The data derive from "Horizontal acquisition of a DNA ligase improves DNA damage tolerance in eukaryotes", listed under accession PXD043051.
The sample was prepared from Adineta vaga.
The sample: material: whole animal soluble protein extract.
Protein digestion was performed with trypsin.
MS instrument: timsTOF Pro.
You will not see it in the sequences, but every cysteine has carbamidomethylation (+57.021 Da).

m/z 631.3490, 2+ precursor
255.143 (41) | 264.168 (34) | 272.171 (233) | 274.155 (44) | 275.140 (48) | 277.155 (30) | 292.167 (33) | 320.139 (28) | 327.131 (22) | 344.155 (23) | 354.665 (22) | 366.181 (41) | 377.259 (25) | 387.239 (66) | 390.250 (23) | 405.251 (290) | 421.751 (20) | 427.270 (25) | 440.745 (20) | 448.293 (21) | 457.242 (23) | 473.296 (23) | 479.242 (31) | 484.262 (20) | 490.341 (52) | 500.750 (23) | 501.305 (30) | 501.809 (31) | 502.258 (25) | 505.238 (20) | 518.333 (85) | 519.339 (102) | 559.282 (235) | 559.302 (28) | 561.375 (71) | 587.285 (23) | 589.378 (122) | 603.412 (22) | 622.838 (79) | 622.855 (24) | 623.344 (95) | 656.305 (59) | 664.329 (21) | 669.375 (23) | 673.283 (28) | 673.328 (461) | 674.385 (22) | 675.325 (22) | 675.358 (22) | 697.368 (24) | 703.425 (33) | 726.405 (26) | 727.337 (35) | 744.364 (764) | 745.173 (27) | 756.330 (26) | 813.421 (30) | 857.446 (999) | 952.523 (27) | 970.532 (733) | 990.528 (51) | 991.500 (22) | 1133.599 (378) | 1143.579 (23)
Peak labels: y2 +PR (272.171); y4 +TE (502.258); y5 +G (559.282); y6 +N (673.328); y7 +A (744.364); y8 +L (857.446); y9 +I (970.532); y10 +Y (1133.599); b2 +KY (292.167); b3 +I (405.251); b4 +L (518.333); b5 +A (589.378); b6 +N (703.425); b9 +GTE (990.528); y2-NH3 (255.143); y6-NH3 (656.305); y7-NH3 (727.337); y9-H2O (952.523); b2-H2O (274.155); b2-NH3 (275.140); b3-H2O (387.239); b4-NH3 (501.305); a2 (264.168); a3 (377.259); a4 (490.341); a5 (561.375); precursor-NH3++ (622.838); int YI (277.155); int ANGT (344.155); precursor-NH3++ iso1 (623.344)
Best hit: KYILANGTEPR
Match confidence: confident, 99%
Monoisotopic mass: 1260.6826 Da | Intensity explained: 85% | Observed mass: 1260.683 Da